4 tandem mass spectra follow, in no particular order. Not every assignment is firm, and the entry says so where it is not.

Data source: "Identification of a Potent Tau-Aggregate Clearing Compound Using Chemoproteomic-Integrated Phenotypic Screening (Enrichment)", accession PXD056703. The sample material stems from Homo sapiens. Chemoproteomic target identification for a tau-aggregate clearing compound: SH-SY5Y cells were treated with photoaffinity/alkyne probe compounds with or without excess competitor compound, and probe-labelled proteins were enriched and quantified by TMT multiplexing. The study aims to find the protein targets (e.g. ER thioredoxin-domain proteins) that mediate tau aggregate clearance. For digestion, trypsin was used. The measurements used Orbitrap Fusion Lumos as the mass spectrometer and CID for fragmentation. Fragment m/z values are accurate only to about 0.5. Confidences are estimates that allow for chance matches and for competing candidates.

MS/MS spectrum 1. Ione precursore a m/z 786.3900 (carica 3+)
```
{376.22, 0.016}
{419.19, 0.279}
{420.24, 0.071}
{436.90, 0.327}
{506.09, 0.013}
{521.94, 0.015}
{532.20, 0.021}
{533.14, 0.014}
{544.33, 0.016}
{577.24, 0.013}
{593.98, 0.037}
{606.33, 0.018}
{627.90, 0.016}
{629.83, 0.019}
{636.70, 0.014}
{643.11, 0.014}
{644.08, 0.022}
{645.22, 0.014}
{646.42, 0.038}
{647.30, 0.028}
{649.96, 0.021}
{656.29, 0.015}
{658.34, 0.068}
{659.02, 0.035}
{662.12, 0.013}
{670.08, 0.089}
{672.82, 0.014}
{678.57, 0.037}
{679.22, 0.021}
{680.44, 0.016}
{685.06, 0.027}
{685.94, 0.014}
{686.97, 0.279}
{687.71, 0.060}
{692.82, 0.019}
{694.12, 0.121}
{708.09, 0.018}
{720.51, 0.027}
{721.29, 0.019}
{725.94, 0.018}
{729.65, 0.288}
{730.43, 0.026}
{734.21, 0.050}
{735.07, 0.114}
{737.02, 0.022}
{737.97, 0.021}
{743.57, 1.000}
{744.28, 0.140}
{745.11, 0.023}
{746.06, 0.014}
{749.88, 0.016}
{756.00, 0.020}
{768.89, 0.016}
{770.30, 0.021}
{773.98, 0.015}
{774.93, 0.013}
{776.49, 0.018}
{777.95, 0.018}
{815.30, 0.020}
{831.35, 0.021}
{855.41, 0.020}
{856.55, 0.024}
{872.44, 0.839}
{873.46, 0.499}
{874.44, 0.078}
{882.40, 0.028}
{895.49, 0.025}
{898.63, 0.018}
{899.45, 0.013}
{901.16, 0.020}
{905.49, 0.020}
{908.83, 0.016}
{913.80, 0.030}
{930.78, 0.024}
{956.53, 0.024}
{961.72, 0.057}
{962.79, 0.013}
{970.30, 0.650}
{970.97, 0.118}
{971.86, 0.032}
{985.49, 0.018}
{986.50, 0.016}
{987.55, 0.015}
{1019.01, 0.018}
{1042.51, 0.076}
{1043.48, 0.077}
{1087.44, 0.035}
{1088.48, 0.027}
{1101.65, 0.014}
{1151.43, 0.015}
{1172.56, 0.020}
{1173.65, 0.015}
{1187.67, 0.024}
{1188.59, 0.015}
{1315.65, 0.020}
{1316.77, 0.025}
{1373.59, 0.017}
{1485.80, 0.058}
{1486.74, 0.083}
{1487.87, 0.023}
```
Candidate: no reliable match

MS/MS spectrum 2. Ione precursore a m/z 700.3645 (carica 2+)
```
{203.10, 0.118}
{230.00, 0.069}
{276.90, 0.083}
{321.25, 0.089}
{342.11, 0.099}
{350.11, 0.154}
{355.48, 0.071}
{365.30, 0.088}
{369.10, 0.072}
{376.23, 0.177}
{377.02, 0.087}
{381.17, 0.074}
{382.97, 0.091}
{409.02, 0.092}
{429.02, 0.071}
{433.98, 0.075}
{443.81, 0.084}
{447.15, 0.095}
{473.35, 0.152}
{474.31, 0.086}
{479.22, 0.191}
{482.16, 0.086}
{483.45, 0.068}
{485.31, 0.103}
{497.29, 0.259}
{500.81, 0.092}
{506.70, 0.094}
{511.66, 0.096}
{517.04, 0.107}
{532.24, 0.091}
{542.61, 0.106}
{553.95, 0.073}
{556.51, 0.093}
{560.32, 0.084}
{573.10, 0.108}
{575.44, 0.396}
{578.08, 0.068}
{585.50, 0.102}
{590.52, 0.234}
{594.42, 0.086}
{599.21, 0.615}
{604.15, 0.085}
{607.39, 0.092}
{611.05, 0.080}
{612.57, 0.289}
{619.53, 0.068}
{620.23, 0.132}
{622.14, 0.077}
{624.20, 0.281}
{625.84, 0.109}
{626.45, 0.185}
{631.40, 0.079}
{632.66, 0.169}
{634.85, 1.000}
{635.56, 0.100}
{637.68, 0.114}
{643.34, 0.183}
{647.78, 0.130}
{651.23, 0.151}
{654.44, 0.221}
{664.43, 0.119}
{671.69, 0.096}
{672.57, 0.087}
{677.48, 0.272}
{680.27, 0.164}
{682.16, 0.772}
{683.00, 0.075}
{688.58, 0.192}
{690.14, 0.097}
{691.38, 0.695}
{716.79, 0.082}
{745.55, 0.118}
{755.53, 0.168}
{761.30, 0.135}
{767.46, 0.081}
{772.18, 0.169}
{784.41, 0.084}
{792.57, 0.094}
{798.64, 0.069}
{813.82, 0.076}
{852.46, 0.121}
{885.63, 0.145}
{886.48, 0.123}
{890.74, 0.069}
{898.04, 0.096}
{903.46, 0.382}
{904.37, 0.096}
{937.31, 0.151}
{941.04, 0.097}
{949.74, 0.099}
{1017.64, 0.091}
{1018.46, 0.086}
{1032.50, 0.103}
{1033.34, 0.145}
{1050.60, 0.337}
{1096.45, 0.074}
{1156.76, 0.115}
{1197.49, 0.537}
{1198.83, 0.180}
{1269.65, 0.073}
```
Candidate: unassigned

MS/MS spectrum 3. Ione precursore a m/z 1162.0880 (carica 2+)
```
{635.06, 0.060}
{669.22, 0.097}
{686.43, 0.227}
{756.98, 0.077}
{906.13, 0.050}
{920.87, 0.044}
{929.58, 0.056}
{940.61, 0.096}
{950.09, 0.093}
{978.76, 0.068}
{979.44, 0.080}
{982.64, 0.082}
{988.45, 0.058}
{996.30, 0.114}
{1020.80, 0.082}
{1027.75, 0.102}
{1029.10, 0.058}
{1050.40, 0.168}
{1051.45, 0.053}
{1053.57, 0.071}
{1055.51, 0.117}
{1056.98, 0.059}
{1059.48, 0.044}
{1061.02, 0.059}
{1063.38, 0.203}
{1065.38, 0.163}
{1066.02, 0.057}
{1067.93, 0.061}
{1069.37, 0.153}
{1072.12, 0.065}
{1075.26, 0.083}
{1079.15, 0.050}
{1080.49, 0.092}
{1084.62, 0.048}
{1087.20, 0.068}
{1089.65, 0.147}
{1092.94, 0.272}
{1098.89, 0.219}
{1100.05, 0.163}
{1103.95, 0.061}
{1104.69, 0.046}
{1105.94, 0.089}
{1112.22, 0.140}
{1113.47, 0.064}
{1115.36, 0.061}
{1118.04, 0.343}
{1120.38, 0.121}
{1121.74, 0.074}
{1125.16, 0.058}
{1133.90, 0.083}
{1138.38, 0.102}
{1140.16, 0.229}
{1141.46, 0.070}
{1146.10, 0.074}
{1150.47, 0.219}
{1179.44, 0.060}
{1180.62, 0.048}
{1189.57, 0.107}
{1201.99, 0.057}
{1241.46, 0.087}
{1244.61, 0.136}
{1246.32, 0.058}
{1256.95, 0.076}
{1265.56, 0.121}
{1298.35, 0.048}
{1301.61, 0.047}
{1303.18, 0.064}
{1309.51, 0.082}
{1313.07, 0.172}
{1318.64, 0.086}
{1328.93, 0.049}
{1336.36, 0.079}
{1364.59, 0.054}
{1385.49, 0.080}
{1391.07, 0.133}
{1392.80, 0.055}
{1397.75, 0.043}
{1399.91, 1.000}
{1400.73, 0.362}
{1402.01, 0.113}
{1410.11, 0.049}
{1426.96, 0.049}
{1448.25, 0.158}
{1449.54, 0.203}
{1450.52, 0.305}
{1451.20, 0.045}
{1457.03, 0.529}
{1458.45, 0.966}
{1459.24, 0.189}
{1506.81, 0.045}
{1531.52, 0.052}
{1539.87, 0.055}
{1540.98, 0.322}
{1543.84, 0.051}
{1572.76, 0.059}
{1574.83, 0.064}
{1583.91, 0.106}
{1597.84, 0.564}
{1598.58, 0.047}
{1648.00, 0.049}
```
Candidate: unassigned

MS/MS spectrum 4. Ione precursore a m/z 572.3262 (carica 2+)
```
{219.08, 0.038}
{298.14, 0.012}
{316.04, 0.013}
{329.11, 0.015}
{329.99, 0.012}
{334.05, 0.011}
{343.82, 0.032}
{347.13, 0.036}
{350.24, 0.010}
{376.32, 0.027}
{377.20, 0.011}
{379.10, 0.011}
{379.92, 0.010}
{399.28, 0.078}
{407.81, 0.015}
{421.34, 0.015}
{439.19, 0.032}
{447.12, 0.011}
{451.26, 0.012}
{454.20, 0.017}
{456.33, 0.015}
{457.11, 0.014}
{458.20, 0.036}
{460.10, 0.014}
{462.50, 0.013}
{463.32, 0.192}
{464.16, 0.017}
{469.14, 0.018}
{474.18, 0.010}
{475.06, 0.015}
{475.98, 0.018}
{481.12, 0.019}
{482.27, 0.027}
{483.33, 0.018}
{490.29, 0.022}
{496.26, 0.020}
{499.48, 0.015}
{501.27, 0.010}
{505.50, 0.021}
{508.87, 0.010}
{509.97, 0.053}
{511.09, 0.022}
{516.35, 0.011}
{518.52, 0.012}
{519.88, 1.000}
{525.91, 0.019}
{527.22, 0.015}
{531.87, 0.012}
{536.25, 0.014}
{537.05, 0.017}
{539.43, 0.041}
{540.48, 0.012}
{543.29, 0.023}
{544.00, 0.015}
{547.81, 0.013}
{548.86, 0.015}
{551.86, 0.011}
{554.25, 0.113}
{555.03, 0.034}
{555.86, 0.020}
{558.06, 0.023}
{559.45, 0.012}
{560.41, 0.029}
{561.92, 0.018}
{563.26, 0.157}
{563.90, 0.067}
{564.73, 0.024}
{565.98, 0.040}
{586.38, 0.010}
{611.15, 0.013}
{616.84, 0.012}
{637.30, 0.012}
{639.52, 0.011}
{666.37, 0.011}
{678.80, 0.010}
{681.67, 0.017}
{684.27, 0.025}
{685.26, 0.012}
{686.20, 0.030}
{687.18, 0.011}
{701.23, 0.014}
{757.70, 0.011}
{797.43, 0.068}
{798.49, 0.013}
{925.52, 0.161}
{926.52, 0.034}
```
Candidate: (+229.16)-VEPEIQLS (confidence 0.75) or anything else (confidence 0.25)
Peaks accounted for: b6 925.52 | p-H2O++ 563.26 | y2 219.08 | b2 458.20 | y3 347.13 | b6 isotope 926.52 | b4 684.27 | b4 isotope 685.26